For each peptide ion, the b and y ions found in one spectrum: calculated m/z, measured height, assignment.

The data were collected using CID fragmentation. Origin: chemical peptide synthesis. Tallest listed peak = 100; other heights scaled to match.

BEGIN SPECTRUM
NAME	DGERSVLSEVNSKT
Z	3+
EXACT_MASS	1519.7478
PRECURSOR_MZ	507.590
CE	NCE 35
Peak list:
229.603 [2] b(4)++
248.160 [2] y(2)
274.656 [3] y(5)++
322.654 [5] b(6)++
335.193 [4] y(3)
339.177 [1] y(6)++
379.196 [35] b(7)++
382.693 [18] y(7)++
422.712 [17] b(8)++
439.235 [16] y(8)++
449.235 [32] y(4)
458.199 [4] b(4)
487.233 [32] b(9)++
532.285 [2] y(10)++
536.767 [21] b(10)++
545.231 [2] b(5)
548.304 [24] y(5)
593.789 [5] b(11)++
610.336 [2] y(11)++
637.305 [12] b(12)++
644.300 [24] b(6)
674.857 [2] y(12)++
677.346 [10] y(6)
701.352 [100] b(13)++
703.368 [2] y(13)++
757.384 [22] b(7)
764.378 [24] y(7)
844.416 [5] b(8)
877.463 [5] y(8)
973.458 [10] b(9)
1072.527 [3] b(10)
1273.602 [3] b(12)
END SPECTRUM

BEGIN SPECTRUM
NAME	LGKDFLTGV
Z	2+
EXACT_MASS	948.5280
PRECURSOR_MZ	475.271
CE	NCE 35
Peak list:
171.113 [6] b(2)
175.108 [35] y(2)
276.155 [46] y(3)
299.208 [5] b(3)
388.221 [10] b(7)++
389.239 [14] y(4)
390.219 [3] y(7)++
414.235 [18] b(4)
416.732 [24] b(8)++
536.308 [11] y(5)
561.303 [20] b(5)
651.335 [4] y(6)
674.387 [82] b(6)
775.435 [100] b(7)
779.430 [19] y(7)
832.456 [26] b(8)
836.451 [29] y(8)
END SPECTRUM

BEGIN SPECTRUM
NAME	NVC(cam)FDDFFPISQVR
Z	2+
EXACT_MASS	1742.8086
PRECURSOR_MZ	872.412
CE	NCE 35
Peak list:
274.187 [1] y(2)
374.149 [3] b(3)
402.246 [3] y(3)
489.278 [19] y(4)
521.218 [2] b(4)
602.362 [2] y(5)
636.245 [3] b(5)
699.415 [100] y(6)
751.272 [4] b(6)
765.856 [33] y(12)++
815.390 [2] y(13)++
846.483 [32] y(7)
898.340 [11] b(7)
993.552 [7] y(8)
1045.408 [44] b(8)
1108.579 [8] y(9)
1223.605 [10] y(10)
1255.545 [10] b(10)
1342.577 [2] b(11)
1370.674 [9] y(11)
1470.636 [2] b(12)
1530.705 [6] y(12)
1569.704 [5] b(13)
END SPECTRUM

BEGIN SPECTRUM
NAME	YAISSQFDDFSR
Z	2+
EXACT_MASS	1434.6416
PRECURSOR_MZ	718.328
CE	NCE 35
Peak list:
235.108 [20] b(2)
262.151 [5] y(2)
348.192 [12] b(3)
409.219 [13] y(3)
435.224 [9] b(4)
501.220 [4] y(8)++
522.256 [4] b(5)
524.246 [14] y(4)
544.736 [3] y(9)++
601.278 [63] y(10)++
636.796 [4] y(11)++
639.273 [27] y(5)
650.314 [12] b(6)
786.342 [55] y(6)
797.383 [6] b(7)
912.410 [7] b(8)
914.400 [28] y(7)
1001.432 [52] y(8)
1027.437 [6] b(9)
1088.464 [100] y(9)
1174.505 [4] b(10)
1201.548 [20] y(10)
1261.537 [2] b(11)
1272.585 [2] y(11)
END SPECTRUM

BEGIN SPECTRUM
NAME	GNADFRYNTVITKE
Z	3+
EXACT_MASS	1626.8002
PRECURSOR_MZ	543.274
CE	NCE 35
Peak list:
172.072 [7] b(2)
243.109 [7] b(3)
276.155 [6] y(2)
295.181 [4] y(5)++
358.136 [6] b(4)
377.203 [9] y(3)
402.727 [1] y(7)++
412.688 [6] b(7)++
469.709 [25] b(8)++
484.258 [16] y(8)++
490.287 [87] y(4)
505.204 [12] b(5)
520.233 [30] b(9)++
562.309 [22] y(9)++
569.767 [35] b(10)++
589.356 [22] y(5)
626.309 [16] b(11)++
635.843 [39] y(10)++
661.305 [3] b(6)
676.833 [4] b(12)++
690.403 [28] y(6)
693.357 [68] y(11)++
728.875 [100] y(12)++
740.881 [26] b(13)++
785.897 [3] y(13)++
804.446 [1] y(7)
824.369 [3] b(7)
938.411 [4] b(8)
967.509 [3] y(8)
END SPECTRUM

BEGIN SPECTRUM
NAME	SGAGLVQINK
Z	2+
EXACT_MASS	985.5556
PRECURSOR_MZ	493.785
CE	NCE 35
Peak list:
145.061 [2] b(2)
147.113 [1] y(1)
216.098 [8] b(3)
261.156 [16] y(2)
273.119 [6] b(4)
357.729 [6] y(6)++
374.240 [24] y(3)
386.203 [42] b(5)
421.758 [21] y(8)++
450.269 [13] y(9)++
485.272 [63] b(6)
502.298 [26] y(4)
601.367 [100] y(5)
613.330 [18] b(7)
714.451 [13] y(6)
726.414 [21] b(8)
771.472 [36] y(7)
840.457 [12] b(9)
842.509 [8] y(8)
END SPECTRUM

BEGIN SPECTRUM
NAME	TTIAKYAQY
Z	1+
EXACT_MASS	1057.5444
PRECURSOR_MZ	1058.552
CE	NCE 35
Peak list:
316.187 [2] b(3)
387.224 [15] b(4)
515.319 [14] b(5)
544.240 [2] y(4)
672.335 [30] y(5)
678.382 [80] b(6)
743.372 [28] y(6)
749.419 [73] b(7)
856.456 [9] y(7)
877.478 [100] b(8)
END SPECTRUM

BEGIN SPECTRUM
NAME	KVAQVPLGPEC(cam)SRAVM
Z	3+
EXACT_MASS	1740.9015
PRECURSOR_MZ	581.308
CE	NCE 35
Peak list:
249.127 [1] y(2)
397.250 [1] b(8)++
427.266 [2] b(4)
475.215 [15] y(8)++
476.265 [2] y(4)
503.726 [7] y(9)++
510.298 [5] b(10)++
526.335 [10] b(5)
560.268 [3] y(10)++
563.297 [6] y(5)
608.794 [19] y(11)++
658.328 [7] y(12)++
711.880 [5] b(13)++
723.328 [4] y(6)
736.472 [6] b(7)
747.398 [39] b(14)++
757.876 [1] y(14)++
793.493 [6] b(8)
796.932 [100] b(15)++
807.411 [2] y(15)++
949.423 [2] y(8)
1006.444 [1] y(9)
END SPECTRUM

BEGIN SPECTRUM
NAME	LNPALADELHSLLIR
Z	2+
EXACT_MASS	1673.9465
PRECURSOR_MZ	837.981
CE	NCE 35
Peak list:
396.224 [2] b(4)
401.287 [3] y(3)
509.308 [2] b(5)
514.371 [2] y(4)
580.345 [2] b(6)
601.403 [11] y(5)
640.372 [4] y(11)++
724.417 [100] y(13)++
738.462 [14] y(6)
781.438 [5] y(14)++
824.415 [2] b(8)
851.546 [6] y(7)
937.499 [3] b(9)
980.589 [8] y(8)
1074.558 [5] b(10)
1095.616 [13] y(9)
1161.590 [2] b(11)
1166.653 [20] y(10)
1274.674 [2] b(12)
1279.737 [7] y(11)
1350.774 [1] y(12)
1387.758 [1] b(13)
1447.827 [3] y(13)
1500.842 [2] b(14)
END SPECTRUM